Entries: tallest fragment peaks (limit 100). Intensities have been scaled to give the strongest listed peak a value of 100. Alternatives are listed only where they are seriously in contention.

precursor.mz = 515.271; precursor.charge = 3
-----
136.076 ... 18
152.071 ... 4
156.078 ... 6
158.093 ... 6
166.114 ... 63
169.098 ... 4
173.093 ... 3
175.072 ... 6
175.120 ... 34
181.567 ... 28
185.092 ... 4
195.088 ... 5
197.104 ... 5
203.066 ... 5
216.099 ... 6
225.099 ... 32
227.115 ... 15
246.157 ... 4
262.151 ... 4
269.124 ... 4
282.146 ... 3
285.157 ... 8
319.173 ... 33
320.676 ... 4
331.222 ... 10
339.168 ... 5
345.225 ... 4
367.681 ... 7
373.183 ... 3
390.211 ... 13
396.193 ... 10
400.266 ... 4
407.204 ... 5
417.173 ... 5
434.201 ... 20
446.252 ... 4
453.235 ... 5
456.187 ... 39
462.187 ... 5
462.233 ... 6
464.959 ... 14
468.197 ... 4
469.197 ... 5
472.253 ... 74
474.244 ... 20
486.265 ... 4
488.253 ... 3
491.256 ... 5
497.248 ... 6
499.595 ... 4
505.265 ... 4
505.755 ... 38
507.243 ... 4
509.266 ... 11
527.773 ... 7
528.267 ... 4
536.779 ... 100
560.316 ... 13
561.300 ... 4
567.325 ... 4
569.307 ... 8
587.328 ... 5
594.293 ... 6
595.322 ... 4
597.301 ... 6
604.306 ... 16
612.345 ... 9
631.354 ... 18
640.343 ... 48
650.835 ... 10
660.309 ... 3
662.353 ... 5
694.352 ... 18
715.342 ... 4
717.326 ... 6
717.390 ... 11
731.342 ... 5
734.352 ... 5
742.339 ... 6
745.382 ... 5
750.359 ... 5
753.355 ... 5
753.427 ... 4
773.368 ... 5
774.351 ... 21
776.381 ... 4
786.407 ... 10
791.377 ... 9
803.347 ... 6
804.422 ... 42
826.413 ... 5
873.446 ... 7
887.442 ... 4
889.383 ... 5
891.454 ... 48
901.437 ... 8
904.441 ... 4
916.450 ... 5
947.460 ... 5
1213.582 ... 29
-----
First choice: SRLDPALGGGSSDRR [secure]
Calculated mass: 1542.7863 Da
Source protein: Eukaryotic translation initiation factor 4B (TIF3, P34167)
Residues the ladder does not order: S1-R2, G10-S12
Peak identities: 158.093 y1-NH3 | 166.114 y2++ | 169.098 int. PA | 175.072 int. SS | 175.120 y1 | 203.066 int. SD | 227.115 b2-NH3 | 285.157 b5++ | 320.676 b6++ | 331.222 y2 | 339.168 y6++ | 367.681 y7++ | 396.193 y8++ | 446.252 y3 | 472.253 b4 | 488.253 y10++ | 509.266 precursor-H2O+++ | 527.773 y11-H2O++ | 528.267 y11-NH3++ | 536.779 y11++ | 569.307 b5 | 594.293 y12++ | 612.345 a6 | 640.343 b6 | 650.835 y13++ | 660.309 y6-NH3 | 717.326 y7-NH3 | 734.352 y7 | 753.427 b7 | 773.368 y8-H2O | 774.351 y8-NH3 | 791.377 y8 | 887.442 y9-NH3 | 1213.582 b13

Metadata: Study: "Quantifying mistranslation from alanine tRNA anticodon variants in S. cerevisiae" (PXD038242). This one is from Saccharomyces cerevisiae. The sample: material: cells; medium: medium lacking leucine and uracil. Digestion: trypsin. Acquisition: HCD on Orbitrap Eclipse.